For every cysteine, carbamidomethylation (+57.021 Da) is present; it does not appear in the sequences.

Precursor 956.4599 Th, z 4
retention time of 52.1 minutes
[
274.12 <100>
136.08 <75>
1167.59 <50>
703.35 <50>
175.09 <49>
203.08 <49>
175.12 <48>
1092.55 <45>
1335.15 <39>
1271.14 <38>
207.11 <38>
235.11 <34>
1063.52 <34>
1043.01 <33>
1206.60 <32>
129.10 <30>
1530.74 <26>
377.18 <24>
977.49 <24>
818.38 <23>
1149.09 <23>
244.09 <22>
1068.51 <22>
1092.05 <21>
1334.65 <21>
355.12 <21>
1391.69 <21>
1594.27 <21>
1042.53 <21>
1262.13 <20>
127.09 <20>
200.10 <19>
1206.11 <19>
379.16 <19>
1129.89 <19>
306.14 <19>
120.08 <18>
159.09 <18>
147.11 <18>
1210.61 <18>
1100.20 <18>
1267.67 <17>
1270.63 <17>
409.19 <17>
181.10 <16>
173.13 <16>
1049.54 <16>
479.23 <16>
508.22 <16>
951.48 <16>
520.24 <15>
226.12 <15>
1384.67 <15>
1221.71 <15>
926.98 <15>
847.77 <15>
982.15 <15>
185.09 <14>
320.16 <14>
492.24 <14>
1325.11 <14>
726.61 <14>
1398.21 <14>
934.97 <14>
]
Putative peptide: AMAYAQGADYLEQDLVMTKDDNLVVLHDHYLDR (prob. 0.90)
Molecular formula: C167H256N44O55S2 | Monoisotopic mass: 3821.8029 Da | Precursor mass error: +2.0 ppm | Explained intensity: 46% | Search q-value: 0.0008 | Protein: Glycerophosphodiester phosphodiesterase, periplasmic (glpQ, P09394) | Protein positions: 52-84 | Protein's organism: Escherichia coli | Observed mass: 3821.810 Da | Stretches of unproven order: A1-M2, Y4-A5, G7-D9, Y10-L11, E12-Q13, D14-L15, V16-V24, L26-H27, H29-D32
Ions assigned: 274.12 = b3, 136.08 = imm. Y, 1167.59 = y9, 703.35 = y5, 175.09 = a2, 203.08 = b2, 175.12 = y1, 1092.55 = y18++ iso1, 1335.15 = y22++ iso1, 1206.60 = y20++ iso1, 818.38 = y6, 244.09 = int(GAD), 1068.51 = y8, 1092.05 = y18++, 1334.65 = y22++, 1594.27 = y27++, 1206.11 = y20++, 306.14 = int(AYA), 508.22 = b5, 982.15 = y24+++

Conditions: Organism of origin: Escherichia coli. Escherichia coli K12 cells were grown with the photo-reactive amino acid photo-leucine and UV crosslinked in vivo; the membrane fraction was digested and crosslinked peptides enriched by strong cation exchange and size-exclusion chromatography. The crosslinks serve as distance restraints for AlphaLink, a modified AlphaFold2 that integrates experimental contacts into structure prediction. Recorded for this sample: run type: fraction series; strain: K12; material: cells; treatment: photo-leucine labelling and in-cell UV crosslinking; dose: 0.75 mM photo-leucine; time: 22 h growth; medium: M9 minimal medium with 0.2% glucose; extract: membrane fraction, crosslinked peptides enriched by SCX and SEC; fraction: SCX20_SEC6. The protein sample was treated with trypsin for digestion. Mass spectrometer: Orbitrap Fusion Lumos.